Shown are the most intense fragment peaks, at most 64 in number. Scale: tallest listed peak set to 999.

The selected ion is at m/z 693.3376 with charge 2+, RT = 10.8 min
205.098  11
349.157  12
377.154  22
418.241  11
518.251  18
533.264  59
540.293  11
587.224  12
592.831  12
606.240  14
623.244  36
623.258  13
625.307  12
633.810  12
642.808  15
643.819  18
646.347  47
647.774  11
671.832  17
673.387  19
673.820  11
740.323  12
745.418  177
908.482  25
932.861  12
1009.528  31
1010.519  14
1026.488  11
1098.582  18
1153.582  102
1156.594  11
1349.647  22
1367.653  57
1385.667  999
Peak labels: 205.098 -> a2; 377.154 -> b4; 418.241 -> y3; 533.264 -> y4; 623.244 -> b6-H2O; 633.810 -> y11-H2O^2+; 642.808 -> y11^2+; 646.347 -> y5; 740.323 -> b7; 745.418 -> y6; 908.482 -> y7; 1009.528 -> y8; 1153.582 -> y10; 1385.667 -> parent
Possible sequences:
1. TMGSTYVIDRDK: 99%
Modifications: none
Precursor mass error: -3.6 ppm
Matched intensity: 83%
Bonds covered: 8 of 11
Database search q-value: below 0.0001
From protein: SLA1 homology domain-containing protein (Amuc_1423, B2UKX2)
Location: 223-234
Taxon: Akkermansia muciniphila

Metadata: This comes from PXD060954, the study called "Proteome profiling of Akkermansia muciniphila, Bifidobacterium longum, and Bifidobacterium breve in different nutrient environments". The sample is from Akkermansia muciniphila ATCC BAA-835. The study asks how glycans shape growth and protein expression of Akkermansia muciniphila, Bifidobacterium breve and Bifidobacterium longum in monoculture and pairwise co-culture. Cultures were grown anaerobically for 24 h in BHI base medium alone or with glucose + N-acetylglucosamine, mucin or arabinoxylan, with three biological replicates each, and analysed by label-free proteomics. Conditions of this sample: strain: ATCC BAA-835; treatment: monoculture; medium: BHI base medium; material: cell pellet; time: 24 h. Cleaved with trypsin. Tandem mass spectra were obtained on timsTOF Pro.